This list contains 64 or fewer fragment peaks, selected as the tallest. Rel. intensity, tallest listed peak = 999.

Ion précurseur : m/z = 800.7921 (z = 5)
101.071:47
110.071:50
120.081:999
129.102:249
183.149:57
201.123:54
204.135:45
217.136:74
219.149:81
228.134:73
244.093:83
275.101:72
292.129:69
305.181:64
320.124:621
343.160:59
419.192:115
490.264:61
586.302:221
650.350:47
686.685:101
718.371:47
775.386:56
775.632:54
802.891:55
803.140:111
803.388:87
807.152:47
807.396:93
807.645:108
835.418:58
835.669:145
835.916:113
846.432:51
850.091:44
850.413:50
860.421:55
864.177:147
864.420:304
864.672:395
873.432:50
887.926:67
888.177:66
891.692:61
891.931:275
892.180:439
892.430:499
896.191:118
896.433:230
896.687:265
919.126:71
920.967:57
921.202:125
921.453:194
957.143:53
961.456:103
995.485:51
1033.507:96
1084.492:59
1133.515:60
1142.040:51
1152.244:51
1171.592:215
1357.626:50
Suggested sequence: DGFVQDIQNDIHASSSLNGRSTEEVKPIDENLGQTGK at M+1
P(correct): 45%
Alternative assignments: DGFVQDIQNDIHASSSLN(+0.98)GRSTEEVKPIDENLGQTGK (30%); DGFVQDIQN(+0.98)DIHASSSLNGRSTEEVKPIDENLGQTGK (10%)
Measured neutral mass: 3998.924 Da (M+1 peak)
Annotated peaks, taking the likeliest candidate: 101.071 imm Q; 110.071 imm H; 120.081 imm F; 129.102 y1-H2O; 204.135 y2; 292.129 a3; 305.181 y3; 320.124 b3; 343.160 internal VQD; 419.192 b4; 490.264 y5; 586.302 y11^2+; 650.350 y12^2+; 686.685 y19^3+; 846.432 y8; 961.456 y9; 1171.592 y11

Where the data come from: organism=Homo sapiens. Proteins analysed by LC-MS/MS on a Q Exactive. Sample conditions: method: Q Exactive, LC-MS/MS. The protein sample was treated with trypsin for digestion. The fragmentation method was HCD.